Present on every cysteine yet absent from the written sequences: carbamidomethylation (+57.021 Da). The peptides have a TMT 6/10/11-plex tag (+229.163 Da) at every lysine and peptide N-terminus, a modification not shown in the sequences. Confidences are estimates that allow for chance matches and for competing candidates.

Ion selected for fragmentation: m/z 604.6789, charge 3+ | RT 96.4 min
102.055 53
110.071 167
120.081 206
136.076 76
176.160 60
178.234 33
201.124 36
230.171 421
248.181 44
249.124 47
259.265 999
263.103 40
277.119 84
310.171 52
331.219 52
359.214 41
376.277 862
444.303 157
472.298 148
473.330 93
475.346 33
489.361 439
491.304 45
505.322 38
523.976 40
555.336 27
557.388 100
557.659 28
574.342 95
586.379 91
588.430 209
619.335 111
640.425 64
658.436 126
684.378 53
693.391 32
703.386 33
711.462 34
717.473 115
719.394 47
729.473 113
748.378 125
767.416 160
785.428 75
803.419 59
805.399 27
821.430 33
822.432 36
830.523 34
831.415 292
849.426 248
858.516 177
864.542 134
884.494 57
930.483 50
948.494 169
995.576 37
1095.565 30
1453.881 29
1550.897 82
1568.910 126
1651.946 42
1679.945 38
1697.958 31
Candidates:
- ELM(+15.99)ETVFEVLK, secure, 99%
Mods: oxidation on M3
Formula: C77[13C]8H140N14[15N]2O24S
Monoisotopic mass: 1811.0156 Da
Mass error: -0.4 ppm
Intensity explained: 56%
Bonds covered: 10 of 10
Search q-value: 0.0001
Residues whose order the peaks leave open: none
Peak annotations: 102.055 E immonium, 120.081 F immonium, 201.124 int. TV, 230.171 intact tag, 249.124 int. FE-CO, 277.119 int. FE, 331.219 a1, 359.214 b1, 376.277 y1, 444.303 a2, 472.298 b2, 489.361 y2, 555.336 b3-CH4SO, 588.430 y3, 619.335 b3, 684.378 b4-CH4SO, 717.473 y4, 748.378 b4, 785.428 b5-CH4SO, 821.430 a5, 831.415 b5-H2O, 849.426 b5, 864.542 y5, 884.494 b6-CH4SO, 930.483 b6-H2O, 948.494 b6, 1095.565 b7

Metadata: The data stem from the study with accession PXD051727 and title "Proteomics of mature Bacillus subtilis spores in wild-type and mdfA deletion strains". Biological source: Bacillus subtilis PY79. Protease used: trypsin. Recorded on Orbitrap Fusion.